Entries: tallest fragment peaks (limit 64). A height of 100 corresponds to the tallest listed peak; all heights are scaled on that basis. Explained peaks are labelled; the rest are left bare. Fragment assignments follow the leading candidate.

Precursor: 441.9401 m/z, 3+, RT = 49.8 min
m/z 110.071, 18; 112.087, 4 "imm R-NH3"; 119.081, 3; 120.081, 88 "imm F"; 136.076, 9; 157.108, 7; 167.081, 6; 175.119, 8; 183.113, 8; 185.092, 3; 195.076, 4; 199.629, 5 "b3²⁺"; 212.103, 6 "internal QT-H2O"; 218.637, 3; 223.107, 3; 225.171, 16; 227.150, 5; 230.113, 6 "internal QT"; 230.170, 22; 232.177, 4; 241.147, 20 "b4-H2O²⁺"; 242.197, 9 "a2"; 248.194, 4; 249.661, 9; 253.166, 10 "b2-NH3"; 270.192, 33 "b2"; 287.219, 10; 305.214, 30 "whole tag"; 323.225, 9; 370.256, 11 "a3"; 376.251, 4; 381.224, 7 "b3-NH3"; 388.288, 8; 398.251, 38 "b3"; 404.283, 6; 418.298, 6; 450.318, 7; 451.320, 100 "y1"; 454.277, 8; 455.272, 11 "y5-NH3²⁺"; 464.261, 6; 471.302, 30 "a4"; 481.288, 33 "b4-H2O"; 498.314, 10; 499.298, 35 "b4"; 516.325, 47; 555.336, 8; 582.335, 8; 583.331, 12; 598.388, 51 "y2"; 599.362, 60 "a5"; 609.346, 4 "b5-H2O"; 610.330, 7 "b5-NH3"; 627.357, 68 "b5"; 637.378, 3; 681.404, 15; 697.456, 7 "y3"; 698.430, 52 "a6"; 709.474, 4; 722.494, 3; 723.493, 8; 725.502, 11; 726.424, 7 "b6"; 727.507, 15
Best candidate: RLQTQVFK(+304.21) [0.99]
Mods: a TMTpro tag on K8
Formula: C54[13C]7H103N15[15N]2O15
Theoretical neutral mass: 1322.7995 Da
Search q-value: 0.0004
Protein: Small ribosomal subunit protein uS4 (Rps9, Q6ZWN5)
Protein positions: 109-116
Taxon: Mus musculus
Precursor neutral mass: 1322.798 Da

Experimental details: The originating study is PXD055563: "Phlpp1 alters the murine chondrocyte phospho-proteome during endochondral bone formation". Taxonomy: Mus musculus. Sample details: material: chondrocytes; extract: total protein (unenriched); fraction: 05. The digest was prepared with trypsin. Data were collected on Orbitrap Fusion Lumos.